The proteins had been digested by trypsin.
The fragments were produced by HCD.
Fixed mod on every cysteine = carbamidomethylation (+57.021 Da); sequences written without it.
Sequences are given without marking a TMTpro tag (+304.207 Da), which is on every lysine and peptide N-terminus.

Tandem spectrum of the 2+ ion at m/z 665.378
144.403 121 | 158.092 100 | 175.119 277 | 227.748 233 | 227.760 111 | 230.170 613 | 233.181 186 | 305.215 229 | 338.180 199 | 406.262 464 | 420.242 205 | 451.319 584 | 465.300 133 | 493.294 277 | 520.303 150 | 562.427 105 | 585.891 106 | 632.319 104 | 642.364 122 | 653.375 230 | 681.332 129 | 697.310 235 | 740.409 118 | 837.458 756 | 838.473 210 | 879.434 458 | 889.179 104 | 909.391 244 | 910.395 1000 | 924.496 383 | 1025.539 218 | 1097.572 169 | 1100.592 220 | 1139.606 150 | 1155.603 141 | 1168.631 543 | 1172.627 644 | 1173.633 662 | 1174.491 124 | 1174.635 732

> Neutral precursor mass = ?
Subtract 1.00728 from the m/z and multiply the result by 2: 1328.741 Da.

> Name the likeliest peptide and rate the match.
  TSPSSDK (fairly confident)

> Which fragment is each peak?
tag ion = 305.215, b1 = 406.262, y1 = 451.319, a2 = 465.300, b2 = 493.294, y3 = 653.375, y4 = 740.409, y5 = 837.458, b6 = 879.434, y6 = 924.496

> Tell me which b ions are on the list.
b1, b2 and b6.

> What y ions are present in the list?
y1, y3, y4, y5 and y6.

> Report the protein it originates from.
Vitamin K-dependent gamma-carboxylase (GGCX, P38435), residues 10 to 16.

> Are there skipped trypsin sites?
No, none.